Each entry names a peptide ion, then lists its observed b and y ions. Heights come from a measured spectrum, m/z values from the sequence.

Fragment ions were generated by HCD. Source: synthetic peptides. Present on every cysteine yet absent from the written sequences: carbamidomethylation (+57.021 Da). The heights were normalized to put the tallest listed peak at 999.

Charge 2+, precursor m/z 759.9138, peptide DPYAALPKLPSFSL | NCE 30
132.102 70 y1
213.087 250 b2
219.134 280 y2
366.202 40 y3
376.150 529 b3
447.187 519 b4
518.225 799 b5
550.287 579 y5
631.309 460 b6
663.371 120 y6
791.466 50 y7
856.456 20 b8
888.519 999 y8
969.540 130 b9
1001.603 220 y9
1072.640 250 y10
1143.677 160 y11
1153.625 40 b11
1300.694 40 b12
1306.741 50 y12

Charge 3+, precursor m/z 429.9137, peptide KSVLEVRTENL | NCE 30
132.102 679 y1
216.134 70 b2
246.145 30 y2
315.203 350 b3
406.753 110 b7++
428.287 330 b4
457.277 80 b8++
521.798 500 b9++
536.803 20 y9++
557.329 230 b5
578.820 999 b10++
580.320 30 y10++
632.336 40 y5

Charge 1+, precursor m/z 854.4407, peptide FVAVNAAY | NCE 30
182.081 60 y1
247.144 539 b2
253.118 110 y2
318.181 999 b3
417.250 100 b4
531.293 60 b5
602.330 170 b6
673.367 80 b7

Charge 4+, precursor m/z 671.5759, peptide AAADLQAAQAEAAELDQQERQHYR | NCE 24
143.081 418 b2
175.119 15 y1
214.119 149 b3
329.146 283 b4
442.230 239 b5
501.243 45 y11+++
524.922 89 y12+++
548.601 134 y13+++
570.288 343 b6
572.784 119 y8++
591.615 60 y14+++
615.294 89 y15+++
630.297 253 y9++
641.325 343 b7
657.980 89 y16+++
681.659 134 y17+++
686.839 388 y10++
705.339 194 y18+++
712.362 164 b8
748.025 283 y19+++
751.361 626 y11++
785.719 164 y20+++
786.879 924 y12++
822.398 999 y13++
824.062 75 y21+++
840.421 179 b9
847.741 194 y22+++
871.420 15 y23+++
886.919 656 y14++
911.458 119 b10
922.438 850 y15++
986.467 328 y16++
1021.986 268 y17++
1040.501 75 b11
1057.504 253 y18++
1111.538 30 b12
1121.533 60 y19++

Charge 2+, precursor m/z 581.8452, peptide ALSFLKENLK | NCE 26
147.113 150 y1
185.128 270 b2
260.197 40 y2
272.160 130 b3
372.734 20 y6++
374.240 60 y3
419.229 70 b4
446.269 150 y7++
489.785 999 y8++
503.282 120 y4
532.313 50 b5
546.327 250 y9++
631.377 250 y5
744.461 230 y6
789.451 40 b7
891.530 150 y7
903.493 60 b8
978.562 509 y8
1016.578 80 b9